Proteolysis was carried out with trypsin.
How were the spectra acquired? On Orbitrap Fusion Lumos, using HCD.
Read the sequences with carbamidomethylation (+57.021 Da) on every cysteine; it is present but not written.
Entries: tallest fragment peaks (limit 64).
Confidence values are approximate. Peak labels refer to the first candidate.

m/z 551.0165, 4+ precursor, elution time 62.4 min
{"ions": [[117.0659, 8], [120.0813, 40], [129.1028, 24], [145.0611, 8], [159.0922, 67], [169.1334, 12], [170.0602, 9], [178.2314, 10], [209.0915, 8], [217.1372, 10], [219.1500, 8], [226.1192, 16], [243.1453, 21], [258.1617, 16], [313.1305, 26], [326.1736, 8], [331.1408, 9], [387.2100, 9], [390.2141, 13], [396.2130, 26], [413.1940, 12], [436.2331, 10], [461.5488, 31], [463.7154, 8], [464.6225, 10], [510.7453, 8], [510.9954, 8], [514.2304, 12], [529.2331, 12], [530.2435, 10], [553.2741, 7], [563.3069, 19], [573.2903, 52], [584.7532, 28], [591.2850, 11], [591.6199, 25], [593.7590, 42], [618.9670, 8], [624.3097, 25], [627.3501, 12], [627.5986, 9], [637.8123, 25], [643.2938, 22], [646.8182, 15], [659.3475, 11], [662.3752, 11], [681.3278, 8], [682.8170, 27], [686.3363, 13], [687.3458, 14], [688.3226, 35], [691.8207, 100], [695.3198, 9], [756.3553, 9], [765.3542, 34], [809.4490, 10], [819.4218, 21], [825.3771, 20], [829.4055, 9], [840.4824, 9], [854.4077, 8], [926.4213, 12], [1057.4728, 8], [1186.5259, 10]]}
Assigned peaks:
- y3 +NFR, 436.2331
- y4 +H, 573.2903
- y5 +N[+0.9840], 688.3226
- y6 +H, 825.3771
- y6²⁺, 413.1940
- y7 +T, 926.4213
- y7²⁺, 463.7154
- y8 +M, 1057.4728
- y8²⁺, 529.2331
- y9 +E, 1186.5259
- y9²⁺, 593.7590
- y10²⁺ +V, 643.2938
- y11²⁺ +P, 691.8207
- y11³⁺, 461.5488
- y12²⁺ +F, 765.3542
- y13²⁺ +K, 829.4055
- y13³⁺, 553.2741
- y14³⁺ +N, 591.2850
- y15³⁺ +V, 624.3097
- y16³⁺ +W, 686.3363
- b2 +GS, 145.0611
- b3 +W, 331.1408
- b7, 819.4218
- y9-H2O²⁺, 584.7532
- y11-H2O²⁺, 682.8170
- y12-H2O²⁺, 756.3553
- b3-H2O, 313.1305
- a2, 117.0659
- int(NK), 243.1453
- int(PVE), 326.1736
- int(NKF), 390.2141
- int(PVEMTH), 695.3198
- F immonium, 120.0813
- W immonium, 159.0922
Likeliest peptide: GSWVNKFPVEMTHN[+0.9840]HNFR
Conf.: 0.98
PTMs: deamidation on N14; Molecular formula: C99H141N29O27S; Explained intensity: 67%; Backbone bonds with an ion: 14 of 17; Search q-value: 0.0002; Order not shown by the fragments: G1-S2, N16-R18